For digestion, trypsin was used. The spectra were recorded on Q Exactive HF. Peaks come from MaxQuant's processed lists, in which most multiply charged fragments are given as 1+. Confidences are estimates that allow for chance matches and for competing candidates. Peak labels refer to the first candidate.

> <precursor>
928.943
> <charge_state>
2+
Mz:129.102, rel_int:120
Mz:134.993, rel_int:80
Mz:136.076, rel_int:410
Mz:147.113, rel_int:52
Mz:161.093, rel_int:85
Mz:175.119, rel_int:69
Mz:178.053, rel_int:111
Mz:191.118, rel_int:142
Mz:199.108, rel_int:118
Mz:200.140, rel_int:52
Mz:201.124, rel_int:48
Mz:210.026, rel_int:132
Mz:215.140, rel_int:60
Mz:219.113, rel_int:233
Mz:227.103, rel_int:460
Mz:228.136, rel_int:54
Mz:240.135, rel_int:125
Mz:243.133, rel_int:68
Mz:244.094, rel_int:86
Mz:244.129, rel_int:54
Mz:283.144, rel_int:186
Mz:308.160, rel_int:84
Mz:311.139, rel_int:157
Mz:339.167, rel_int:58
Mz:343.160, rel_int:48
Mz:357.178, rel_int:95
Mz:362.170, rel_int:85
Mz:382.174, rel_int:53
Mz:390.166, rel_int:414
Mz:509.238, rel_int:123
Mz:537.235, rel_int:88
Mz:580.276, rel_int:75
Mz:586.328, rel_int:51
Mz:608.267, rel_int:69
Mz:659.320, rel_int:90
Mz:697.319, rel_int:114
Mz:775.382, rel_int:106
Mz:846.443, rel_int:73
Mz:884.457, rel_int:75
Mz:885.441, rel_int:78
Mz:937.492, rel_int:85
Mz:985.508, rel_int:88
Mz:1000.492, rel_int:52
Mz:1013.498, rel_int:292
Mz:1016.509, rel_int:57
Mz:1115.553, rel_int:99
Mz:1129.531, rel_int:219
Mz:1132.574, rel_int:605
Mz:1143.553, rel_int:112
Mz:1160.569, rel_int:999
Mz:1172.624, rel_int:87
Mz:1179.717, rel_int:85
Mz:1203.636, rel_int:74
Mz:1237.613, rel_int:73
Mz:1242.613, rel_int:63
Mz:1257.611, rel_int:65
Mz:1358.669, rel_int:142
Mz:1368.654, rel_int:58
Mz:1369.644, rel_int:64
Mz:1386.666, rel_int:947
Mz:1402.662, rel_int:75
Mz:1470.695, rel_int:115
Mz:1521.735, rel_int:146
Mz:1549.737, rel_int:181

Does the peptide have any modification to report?
No, nothing to report.

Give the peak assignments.
161.093	y2 +AA
308.160	y3 +F
697.319	y6 +PEY
1129.531	y9 +REF
1242.613	y10 +I
1470.695	y12 +NN
884.457	b8
1013.498	b9 +E
1160.569	b10 +F
1257.611	b11 +P
1386.666	b12 +E
1549.737	b13 +Y
240.135	b3-H2O
1143.553	b10-NH3
1368.654	b12-H2O
1369.644	b12-NH3
985.508	a9
1132.574	a10
1358.669	a12
1521.735	a13
191.118	internal FA-CO
199.108	internal PE-CO
200.140	internal NI-CO
201.124	internal SL
215.140	internal LE-CO
219.113	internal FA
227.103	internal PE
228.136	internal NI
243.133	internal LE
244.094	internal EN
283.144	internal YF-CO
311.139	internal YF
339.167	internal LEN-H2O
357.178	internal LEN
382.174	internal YFA
390.166	internal PEY
537.235	internal FPEY
608.267	internal PEYFA
136.076	immonium Y

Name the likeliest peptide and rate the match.
GSLENNIREFPEYFAA
Assignment confidence: 99%

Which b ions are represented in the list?
b8, b9, b10, b11, b12 and b13.